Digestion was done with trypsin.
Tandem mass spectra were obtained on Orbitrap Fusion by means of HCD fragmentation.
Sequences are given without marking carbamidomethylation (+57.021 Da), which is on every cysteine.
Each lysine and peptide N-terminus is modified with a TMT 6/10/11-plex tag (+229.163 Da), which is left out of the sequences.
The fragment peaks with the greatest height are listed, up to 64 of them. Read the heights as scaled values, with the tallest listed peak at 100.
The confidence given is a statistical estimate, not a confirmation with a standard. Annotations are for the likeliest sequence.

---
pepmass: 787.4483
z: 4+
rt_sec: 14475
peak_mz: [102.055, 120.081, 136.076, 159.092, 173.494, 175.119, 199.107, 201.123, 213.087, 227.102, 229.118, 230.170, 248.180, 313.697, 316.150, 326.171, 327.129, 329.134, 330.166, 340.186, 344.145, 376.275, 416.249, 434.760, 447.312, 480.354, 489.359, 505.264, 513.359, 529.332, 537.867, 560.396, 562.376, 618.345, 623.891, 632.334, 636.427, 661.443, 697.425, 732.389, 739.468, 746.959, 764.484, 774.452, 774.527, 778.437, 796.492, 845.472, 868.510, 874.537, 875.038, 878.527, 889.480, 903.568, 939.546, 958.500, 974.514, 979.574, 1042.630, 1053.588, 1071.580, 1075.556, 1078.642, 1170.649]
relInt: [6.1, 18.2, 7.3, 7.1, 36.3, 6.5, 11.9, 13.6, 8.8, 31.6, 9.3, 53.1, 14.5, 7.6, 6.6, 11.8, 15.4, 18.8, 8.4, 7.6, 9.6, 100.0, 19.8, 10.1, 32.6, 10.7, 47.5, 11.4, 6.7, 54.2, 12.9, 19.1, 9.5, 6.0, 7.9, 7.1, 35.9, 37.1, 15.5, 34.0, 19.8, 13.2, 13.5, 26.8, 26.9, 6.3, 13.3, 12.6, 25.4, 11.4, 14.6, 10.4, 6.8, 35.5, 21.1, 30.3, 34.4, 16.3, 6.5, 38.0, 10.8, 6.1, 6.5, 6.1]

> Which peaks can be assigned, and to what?
* 376.275 = y1 +K
* 489.359 = y2 +I
* 480.354 = y4 2+ +KL
* 537.867 = y5 2+ +D
* 623.891 = y7 2+ +GN(deam)
* 697.425 = y8 2+ +F
* 746.959 = y9 2+ +V
* 796.492 = y10 2+ +V
* 874.537 = y12 2+ +GV
* 505.264 = b3 +GMS
* 618.345 = b4 +L
* 732.389 = b5 +N
* 845.472 = b6 +L
* 974.514 = b7 +E
* 327.129 = int PDN
* 340.186 = int LEP
* 102.055 = immonium E
* 120.081 = immonium F
* 230.170 = intact tag
* 875.038 = y12 2+ 13C

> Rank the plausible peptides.
GMSLNLEPDNVGVVVFGN(deam)DKLIK (98%)

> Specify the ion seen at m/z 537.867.
That's y5 2+ at m/z 537.867, in other words the last 5 residues (DKLIK), charge 2+.

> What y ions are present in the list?
y1, y2, y4, y5, y7, y8, y9, y10 and y12.